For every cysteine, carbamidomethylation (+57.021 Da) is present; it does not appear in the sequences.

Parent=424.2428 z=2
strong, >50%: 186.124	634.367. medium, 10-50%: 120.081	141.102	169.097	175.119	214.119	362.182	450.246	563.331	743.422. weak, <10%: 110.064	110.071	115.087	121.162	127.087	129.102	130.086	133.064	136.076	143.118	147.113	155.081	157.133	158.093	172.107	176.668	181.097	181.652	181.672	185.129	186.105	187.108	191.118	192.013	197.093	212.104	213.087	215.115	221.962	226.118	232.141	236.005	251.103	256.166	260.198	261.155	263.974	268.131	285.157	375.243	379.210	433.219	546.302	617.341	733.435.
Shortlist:
1) NVALAFGR, weak, 50%
2) NVAIAFGR, weak, 50%
I/L variants: identical fragment masses.
Observed mass: 846.471 Da
Marked peaks, assuming the first: y6 = 634.367, a2 = 186.124, y4 = 450.246, y5 = 563.331, b2 = 214.119, y1 = 175.119, y3-NH3 = 362.182, F immonium = 120.081, y3 = 379.210, b3 = 285.157, y1-NH3 = 158.093, int ALA = 256.166, int AL = 185.129, b3-NH3 = 268.131, y2-NH3 = 215.115, int AL-CO = 157.133, y2 = 232.141, b2-NH3 = 197.093, y4-NH3 = 433.219, y6-NH3 = 617.341, y7 = 733.435, y5-NH3 = 546.302

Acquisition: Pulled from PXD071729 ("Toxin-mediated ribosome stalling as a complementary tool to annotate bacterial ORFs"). Derived from Mycobacterium tuberculosis H37Rv. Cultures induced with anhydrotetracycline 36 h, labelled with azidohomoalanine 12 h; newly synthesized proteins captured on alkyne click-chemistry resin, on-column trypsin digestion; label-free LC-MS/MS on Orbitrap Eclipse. The protease used was trypsin. Spectra were acquired on Orbitrap Eclipse.